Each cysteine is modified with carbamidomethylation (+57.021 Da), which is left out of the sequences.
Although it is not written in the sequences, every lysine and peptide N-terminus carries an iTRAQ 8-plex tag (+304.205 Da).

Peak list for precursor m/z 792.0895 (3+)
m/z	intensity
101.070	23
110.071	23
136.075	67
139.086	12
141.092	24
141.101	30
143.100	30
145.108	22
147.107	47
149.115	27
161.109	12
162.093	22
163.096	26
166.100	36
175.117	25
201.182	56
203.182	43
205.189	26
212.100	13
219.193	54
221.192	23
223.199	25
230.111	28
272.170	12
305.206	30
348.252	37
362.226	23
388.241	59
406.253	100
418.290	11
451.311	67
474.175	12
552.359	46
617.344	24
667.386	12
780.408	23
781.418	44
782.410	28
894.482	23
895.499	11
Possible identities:
#1 TPNYLTQEDILDN[+0.9840]TK	0.99
Modified residues: deamidation on N13; Elemental formula: C90[13C]14H168N24[15N]2O36; Error: -2.5 ppm; Bond coverage: 8 of 14; From protein: AB hydrolase-1 domain-containing protein (Dmel\CG17097, E2QCS7)
Peak labels:
101.070	23	imm. Q
110.071	23	?
136.075	67	imm. Y
139.086	12	?
141.092	24	?
141.101	30	?
143.100	30	?
145.108	22	?
147.107	47	?
149.115	27	?
161.109	12	?
162.093	22	?
163.096	26	?
166.100	36	?
175.117	25	?
201.182	56	?
203.182	43	?
205.189	26	?
212.100	13	?
219.193	54	?
221.192	23	?
223.199	25	?
230.111	28	?
272.170	12	?
305.206	30	whole tag
348.252	37	?
362.226	23	?
388.241	59	?
406.253	100	b1
418.290	11	?
451.311	67	y1
474.175	12	int(TQED)
552.359	46	y2
617.344	24	b3
667.386	12	y3
780.408	23	b4
781.418	44	?
782.410	28	y4
894.482	23	?
895.499	11	y5

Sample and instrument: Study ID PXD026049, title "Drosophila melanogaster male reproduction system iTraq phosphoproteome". Derived from Drosophila melanogaster. Conditions of this sample: material: male reproductive system (testis, accessory gland, ejaculatory duct, ejaculatory bulb); extract: TiO2 phosphopeptide enrichment; mixed conditions: Wolbachia wMel-infected and uninfected males, 3 replicates each. Proteins were subjected to digestion with trypsin. Instrument and fragmentation method: Q Exactive HF, HCD.